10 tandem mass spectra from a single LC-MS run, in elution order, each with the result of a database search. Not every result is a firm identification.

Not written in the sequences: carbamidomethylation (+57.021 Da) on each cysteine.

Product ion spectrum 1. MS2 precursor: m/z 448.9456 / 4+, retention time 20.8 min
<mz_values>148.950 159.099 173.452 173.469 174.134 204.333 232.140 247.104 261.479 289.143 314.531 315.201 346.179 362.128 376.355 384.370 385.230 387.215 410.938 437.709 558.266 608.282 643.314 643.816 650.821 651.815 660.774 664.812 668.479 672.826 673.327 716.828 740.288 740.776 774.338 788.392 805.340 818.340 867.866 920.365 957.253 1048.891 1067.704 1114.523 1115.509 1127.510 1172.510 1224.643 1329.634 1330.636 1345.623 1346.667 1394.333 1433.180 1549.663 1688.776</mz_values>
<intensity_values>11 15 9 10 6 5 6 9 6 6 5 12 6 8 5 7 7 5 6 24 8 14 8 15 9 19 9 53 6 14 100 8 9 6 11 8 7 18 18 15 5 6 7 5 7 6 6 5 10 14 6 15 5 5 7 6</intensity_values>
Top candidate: NDDTADRDNPSTCRR
P(correct): 0.90
What each peak is: 159.10 = z1; 247.10 = c2; 315.20 = z2; 362.13 = c3; 437.71 = z7^2; 716.83 = z12^2; 740.29 = c13^2; 774.34 = z13^2; 805.34 = c7; 818.34 = c14^2; 920.37 = c8

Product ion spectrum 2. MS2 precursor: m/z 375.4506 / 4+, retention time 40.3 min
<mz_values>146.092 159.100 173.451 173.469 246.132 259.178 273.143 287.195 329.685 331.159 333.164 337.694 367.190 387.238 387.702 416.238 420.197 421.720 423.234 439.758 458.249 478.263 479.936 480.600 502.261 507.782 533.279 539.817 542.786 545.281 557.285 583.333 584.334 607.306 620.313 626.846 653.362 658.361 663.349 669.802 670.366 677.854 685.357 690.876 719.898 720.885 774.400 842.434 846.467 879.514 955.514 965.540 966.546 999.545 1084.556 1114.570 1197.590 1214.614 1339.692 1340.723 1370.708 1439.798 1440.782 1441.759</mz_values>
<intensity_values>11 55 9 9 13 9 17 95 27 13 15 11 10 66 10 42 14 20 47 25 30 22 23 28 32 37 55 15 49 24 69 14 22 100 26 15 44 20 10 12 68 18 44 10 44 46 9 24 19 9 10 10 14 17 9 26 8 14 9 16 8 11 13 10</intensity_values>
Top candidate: QLQDKPDLEERK
P(correct): 0.99
What each peak is: 146.09 = c1; 259.18 = c2; 273.14 = z4^2; 287.20 = z2; 329.69 = z5^2; 387.24 = c3; 416.24 = z3; 421.72 = c7^2; 478.26 = c8^2; 502.26 = c4; 542.79 = c9^2; 545.28 = z4; 557.29 = z9^2; 607.31 = c10^2; 658.36 = z5; 677.85 = z11^2; 685.36 = c11^2; 774.40 = z6+1; 842.43 = c7; 955.51 = c8; 999.55 = z8+1; 1084.56 = c9; 1114.57 = z9+1

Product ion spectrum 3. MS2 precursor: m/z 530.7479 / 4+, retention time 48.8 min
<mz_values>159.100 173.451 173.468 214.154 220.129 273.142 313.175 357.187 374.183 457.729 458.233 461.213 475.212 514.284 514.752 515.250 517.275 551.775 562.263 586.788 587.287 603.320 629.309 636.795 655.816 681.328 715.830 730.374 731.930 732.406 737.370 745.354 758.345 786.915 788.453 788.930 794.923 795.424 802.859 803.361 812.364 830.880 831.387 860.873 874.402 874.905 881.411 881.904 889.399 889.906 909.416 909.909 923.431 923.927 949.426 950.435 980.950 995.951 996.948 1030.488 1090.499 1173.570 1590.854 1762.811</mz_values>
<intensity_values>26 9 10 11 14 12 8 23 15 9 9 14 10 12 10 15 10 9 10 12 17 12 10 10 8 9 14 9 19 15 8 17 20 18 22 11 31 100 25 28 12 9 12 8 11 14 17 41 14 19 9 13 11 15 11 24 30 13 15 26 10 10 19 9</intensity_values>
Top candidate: VPCSTSYHSSGLHSSDGITK
P(correct): 0.90
What each peak is: 214.15 = c2; 374.18 = c3; 461.21 = c4; 475.21 = c8^2; 517.28 = z5; 562.26 = c5; 586.79 = z12^2; 587.29 = z12^2 13C; 715.83 = c13^2; 802.86 = c15^2; 803.36 = c15^2 13C; 812.36 = c7; 830.88 = z16^2; 831.39 = z16^2 13C; 874.40 = z17^2; 874.91 = z17^2 13C; 949.43 = c8; 995.95 = c19^2; 1173.57 = z12+1

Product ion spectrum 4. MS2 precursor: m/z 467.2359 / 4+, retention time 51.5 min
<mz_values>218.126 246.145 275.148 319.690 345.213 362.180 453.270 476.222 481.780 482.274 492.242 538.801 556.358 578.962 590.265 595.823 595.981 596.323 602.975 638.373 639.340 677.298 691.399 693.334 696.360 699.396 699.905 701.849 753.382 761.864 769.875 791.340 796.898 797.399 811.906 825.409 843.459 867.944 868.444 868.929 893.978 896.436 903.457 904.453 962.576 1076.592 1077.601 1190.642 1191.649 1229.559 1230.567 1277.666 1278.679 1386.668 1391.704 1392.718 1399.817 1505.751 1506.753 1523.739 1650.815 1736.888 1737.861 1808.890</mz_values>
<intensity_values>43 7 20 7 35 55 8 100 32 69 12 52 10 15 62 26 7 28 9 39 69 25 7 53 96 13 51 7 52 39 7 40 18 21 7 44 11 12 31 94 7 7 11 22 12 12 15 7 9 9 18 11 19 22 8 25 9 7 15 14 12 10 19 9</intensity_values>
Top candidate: DLVHRLPGGNNSNNSGSK
P(correct): 0.99
What each peak is: 218.13 = z2; 246.15 = c2; 275.15 = z3; 319.69 = c5^2; 345.21 = c3; 362.18 = z4; 453.27 = c8^2; 476.22 = z5; 481.78 = c9^2; 482.27 = c4; 492.24 = y5; 538.80 = c10^2; 578.96 = z17^3; 590.27 = z6; 595.82 = c11^2; 596.32 = c11^2 13C; 638.37 = c5; 639.34 = c12^2; 677.30 = z7; 693.33 = z14^2; 696.36 = c13^2; 753.38 = c14^2; 761.86 = z15^2; 791.34 = z8; 796.90 = c15^2; 797.40 = c15^2 13C; 825.41 = c16^2; 867.94 = z17^2; 868.93 = c17^2; 1076.59 = c10; 1077.60 = c10 13C; 1190.64 = c11; 1191.65 = c11 13C; 1229.56 = z13; 1230.57 = z13+1; 1277.67 = c12; 1386.67 = z14+1; 1391.70 = c13; 1505.75 = c14; 1523.74 = z15+1

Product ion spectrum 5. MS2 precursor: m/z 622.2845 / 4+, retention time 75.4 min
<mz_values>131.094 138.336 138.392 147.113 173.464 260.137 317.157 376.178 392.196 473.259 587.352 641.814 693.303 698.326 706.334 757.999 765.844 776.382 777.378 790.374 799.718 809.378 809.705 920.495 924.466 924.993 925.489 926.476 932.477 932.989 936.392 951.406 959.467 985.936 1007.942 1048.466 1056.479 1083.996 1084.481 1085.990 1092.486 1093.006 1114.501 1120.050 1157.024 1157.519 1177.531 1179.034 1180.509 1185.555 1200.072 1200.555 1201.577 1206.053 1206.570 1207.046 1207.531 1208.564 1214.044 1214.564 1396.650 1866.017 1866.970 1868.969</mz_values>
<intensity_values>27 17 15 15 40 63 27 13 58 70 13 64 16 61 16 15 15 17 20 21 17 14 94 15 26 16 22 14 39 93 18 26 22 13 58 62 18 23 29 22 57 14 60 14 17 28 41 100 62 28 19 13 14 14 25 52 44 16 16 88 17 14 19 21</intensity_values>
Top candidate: TICDWEGGREPPNDPCLRGEK
P(correct): 0.90
What each peak is: 131.09 = z1; 147.11 = y1; 260.14 = z2; 317.16 = z3; 392.20 = c3; 473.26 = z4; 587.35 = z5+1; 693.30 = c5; 698.33 = z12^2; 776.38 = z13^2; 936.39 = c8; 951.41 = c16^2; 959.47 = z8+1; 1007.94 = c17^2; 1048.47 = z18^2; 1085.99 = c18^2; 1092.49 = c9; 1114.50 = c19^2; 1179.03 = c20^2; 1396.65 = z12+1

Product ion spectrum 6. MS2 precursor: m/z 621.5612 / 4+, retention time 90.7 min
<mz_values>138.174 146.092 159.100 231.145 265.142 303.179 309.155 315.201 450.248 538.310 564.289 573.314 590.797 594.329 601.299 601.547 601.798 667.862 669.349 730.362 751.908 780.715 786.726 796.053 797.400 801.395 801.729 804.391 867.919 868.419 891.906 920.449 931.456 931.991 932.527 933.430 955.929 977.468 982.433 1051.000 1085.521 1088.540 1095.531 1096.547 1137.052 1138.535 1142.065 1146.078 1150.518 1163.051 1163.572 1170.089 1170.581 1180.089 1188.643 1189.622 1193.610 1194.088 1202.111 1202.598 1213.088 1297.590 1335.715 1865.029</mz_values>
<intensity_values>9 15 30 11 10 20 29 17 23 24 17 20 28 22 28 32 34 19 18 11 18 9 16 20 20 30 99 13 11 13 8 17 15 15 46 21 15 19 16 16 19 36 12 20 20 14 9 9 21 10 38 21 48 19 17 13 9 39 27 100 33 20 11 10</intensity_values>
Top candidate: QYSM[+15.9949]EAAPAAPFRPSQGFLSRR
P(correct): 0.90
What each peak is: 146.09 = c1; 159.10 = z1; 309.16 = c2; 315.20 = z2; 594.33 = z10^2; 667.86 = z11^2; 751.91 = z13^2; 982.43 = c9; 1085.52 = c20^2; 1088.54 = z20^2; 1150.52 = c11; 1163.57 = c21^2; 1297.59 = c12

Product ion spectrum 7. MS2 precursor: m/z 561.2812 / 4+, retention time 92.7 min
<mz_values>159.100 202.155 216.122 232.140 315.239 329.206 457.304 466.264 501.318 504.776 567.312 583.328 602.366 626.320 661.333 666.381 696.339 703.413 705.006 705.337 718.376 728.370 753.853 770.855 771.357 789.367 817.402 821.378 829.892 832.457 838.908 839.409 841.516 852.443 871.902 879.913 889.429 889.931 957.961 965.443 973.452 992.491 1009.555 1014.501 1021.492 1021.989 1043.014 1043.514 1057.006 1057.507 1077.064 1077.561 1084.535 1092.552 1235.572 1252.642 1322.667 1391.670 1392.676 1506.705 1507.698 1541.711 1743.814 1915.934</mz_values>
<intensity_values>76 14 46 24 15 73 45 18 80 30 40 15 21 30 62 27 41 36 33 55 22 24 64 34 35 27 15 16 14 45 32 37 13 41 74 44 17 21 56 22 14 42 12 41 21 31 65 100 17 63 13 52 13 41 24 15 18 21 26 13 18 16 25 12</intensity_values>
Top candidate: IAIWTTECENRDAVTHIGR
P(correct): 0.99
What each peak is: 159.10 = z1; 202.16 = c2; 216.12 = z2; 232.14 = y2; 315.24 = c3; 329.21 = z3; 466.26 = z4; 501.32 = c4; 504.78 = z9^2; 567.31 = z5; 583.33 = y5; 602.37 = c5; 626.32 = z11^2; 666.38 = z6; 696.34 = c11^2; 703.41 = c6; 705.01 = z18^3; 705.34 = z18^3 13C; 753.85 = c12^2; 770.86 = z13^2; 771.36 = z13^2 13C; 789.37 = c13^2; 821.38 = z14^2; 832.46 = c7; 838.91 = c14^2; 839.41 = c14^2 13C; 852.44 = z8; 871.90 = z15^2; 889.43 = c15^2; 889.93 = c15^2 13C; 957.96 = c16^2; 992.49 = c8; 1009.56 = z9+1; 1014.50 = c17^2; 1021.49 = z17^2; 1021.99 = z17^2 13C; 1043.01 = c18^2; 1043.51 = c18^2 13C; 1057.01 = z18^2; 1235.57 = c10; 1252.64 = z11+1; 1391.67 = c11; 1392.68 = c11 13C; 1506.71 = c12; 1507.70 = c12 13C; 1541.71 = z13+1; 1743.81 = z15+1

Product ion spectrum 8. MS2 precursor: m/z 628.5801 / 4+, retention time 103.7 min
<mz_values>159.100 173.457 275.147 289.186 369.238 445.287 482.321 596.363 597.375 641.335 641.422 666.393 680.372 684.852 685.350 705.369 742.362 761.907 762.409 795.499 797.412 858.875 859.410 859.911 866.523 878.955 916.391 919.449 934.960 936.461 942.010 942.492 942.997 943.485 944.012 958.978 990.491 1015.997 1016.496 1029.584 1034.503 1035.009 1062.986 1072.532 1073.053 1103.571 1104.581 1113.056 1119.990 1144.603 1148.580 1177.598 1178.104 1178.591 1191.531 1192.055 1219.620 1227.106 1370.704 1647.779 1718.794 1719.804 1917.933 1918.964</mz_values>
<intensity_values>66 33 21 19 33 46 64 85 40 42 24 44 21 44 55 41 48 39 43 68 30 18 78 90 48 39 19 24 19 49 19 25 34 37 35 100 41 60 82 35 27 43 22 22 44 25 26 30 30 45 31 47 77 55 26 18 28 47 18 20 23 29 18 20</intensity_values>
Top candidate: TVARVPGPAYDHQIAYCNLLPR
P(correct): 0.99
What each peak is: 159.10 = z1; 289.19 = c3; 369.24 = z3; 445.29 = c4; 482.32 = z4; 596.36 = z5; 641.34 = c12^2; 641.42 = c6; 684.85 = z11^2; 685.35 = z11^2 13C; 705.37 = c13^2; 742.36 = z12^2; 761.91 = c14^2; 762.41 = c14^2 13C; 795.50 = c8; 859.41 = z14^2; 859.91 = z14^2 13C; 866.52 = c9; 878.96 = c16^2; 919.45 = z7; 936.46 = z16^2; 958.98 = c17^2; 990.49 = z8; 1016.00 = c18^2; 1016.50 = c18^2 13C; 1029.58 = c10; 1034.50 = z18^2; 1035.01 = z18^2 13C; 1072.53 = c19^2; 1103.57 = z9; 1104.58 = z9+1; 1144.60 = c11; 1177.60 = c21^2; 1178.10 = c21^2 13C

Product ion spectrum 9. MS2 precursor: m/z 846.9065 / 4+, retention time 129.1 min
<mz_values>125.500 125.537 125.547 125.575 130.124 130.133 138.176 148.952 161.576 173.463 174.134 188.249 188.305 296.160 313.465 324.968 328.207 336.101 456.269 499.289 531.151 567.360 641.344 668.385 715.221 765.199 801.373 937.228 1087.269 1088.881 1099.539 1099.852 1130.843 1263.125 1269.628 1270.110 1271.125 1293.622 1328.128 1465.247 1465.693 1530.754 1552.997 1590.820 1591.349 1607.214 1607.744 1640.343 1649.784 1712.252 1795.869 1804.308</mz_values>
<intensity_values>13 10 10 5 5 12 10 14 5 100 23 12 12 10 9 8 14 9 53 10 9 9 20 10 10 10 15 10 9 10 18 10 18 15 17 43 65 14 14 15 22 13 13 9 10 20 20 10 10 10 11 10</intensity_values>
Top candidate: RGPQAGGCVVDSEVLTQGIPYQDYFYTAHR
P(correct): 0.60
What each peak is: 174.13 = c1; 296.16 = z2; 328.21 = c3; 456.27 = c4; 641.34 = c7; 801.37 = c8; 1465.69 = z26^2

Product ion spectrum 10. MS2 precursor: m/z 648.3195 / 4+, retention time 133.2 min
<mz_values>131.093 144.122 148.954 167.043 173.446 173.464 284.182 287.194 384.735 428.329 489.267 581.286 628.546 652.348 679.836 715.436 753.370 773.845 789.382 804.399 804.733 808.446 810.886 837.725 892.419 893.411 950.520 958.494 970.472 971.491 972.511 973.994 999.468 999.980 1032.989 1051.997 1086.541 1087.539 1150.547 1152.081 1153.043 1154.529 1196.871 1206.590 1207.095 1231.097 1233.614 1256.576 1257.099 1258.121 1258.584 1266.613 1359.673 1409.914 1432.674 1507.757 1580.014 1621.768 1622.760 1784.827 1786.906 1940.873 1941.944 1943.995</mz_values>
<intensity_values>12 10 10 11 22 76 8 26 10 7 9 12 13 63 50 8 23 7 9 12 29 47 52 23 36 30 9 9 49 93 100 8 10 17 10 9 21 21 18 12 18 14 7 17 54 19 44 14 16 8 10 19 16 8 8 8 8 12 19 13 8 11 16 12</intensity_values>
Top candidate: YLLMGGRYDFTPLMENPSAMRK
P(correct): 0.90
What each peak is: 131.09 = z1; 287.19 = z2; 489.27 = z4; 652.35 = c6; 679.84 = z12^2; 753.37 = z13^2; 804.40 = z21^3; 804.73 = z21^3 13C; 808.45 = c7; 810.89 = z14^2; 892.42 = z15^2; 970.47 = z16^2; 1052.00 = c18^2; 1086.54 = c9; 1087.54 = c19^2; 1153.04 = c20^2; 1231.10 = c21^2; 1233.61 = c10; 1359.67 = z12+1; 1621.77 = z14+1; 1622.76 = z14+1 13C; 1784.83 = z15+1

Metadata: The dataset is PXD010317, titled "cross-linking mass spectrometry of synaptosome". The sample is from Mus musculus. The sample was digested using trypsin. MS instrument: LTQ Orbitrap Elite | fragmentation: ETD.